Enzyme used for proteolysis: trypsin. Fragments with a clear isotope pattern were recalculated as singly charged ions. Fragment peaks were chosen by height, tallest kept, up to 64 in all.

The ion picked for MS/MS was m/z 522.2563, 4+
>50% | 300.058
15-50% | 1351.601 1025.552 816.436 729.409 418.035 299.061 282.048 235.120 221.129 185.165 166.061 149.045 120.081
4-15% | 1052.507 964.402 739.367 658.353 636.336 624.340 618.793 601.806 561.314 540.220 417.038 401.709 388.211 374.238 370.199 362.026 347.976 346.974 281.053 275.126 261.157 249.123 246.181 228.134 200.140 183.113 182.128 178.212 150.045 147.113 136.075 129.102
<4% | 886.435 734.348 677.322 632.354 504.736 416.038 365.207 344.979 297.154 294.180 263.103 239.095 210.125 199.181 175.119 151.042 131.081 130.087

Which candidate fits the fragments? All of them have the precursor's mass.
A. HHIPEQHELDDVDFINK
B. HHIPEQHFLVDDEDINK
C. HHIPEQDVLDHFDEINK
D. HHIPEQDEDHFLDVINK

HHIPEQHELDDVDFINK, option A. Matches among the b and y ions: 10 for A, 6 for B, 6 for C and 6 for D.

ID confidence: confident
Labelled peaks: 120.081: F immonium, 129.102: y1-H2O+, 130.087: y1-NH3+, 131.081: y2++, 147.113: y1+, 261.157: y2+, 275.126: b2+, 370.199: b3-H2O+, 374.238: y3+, 388.211: b3+, 504.736: b8++, 618.793: b10++, 636.336: y5+, 734.348: int PEQHEL, 1351.601: b11+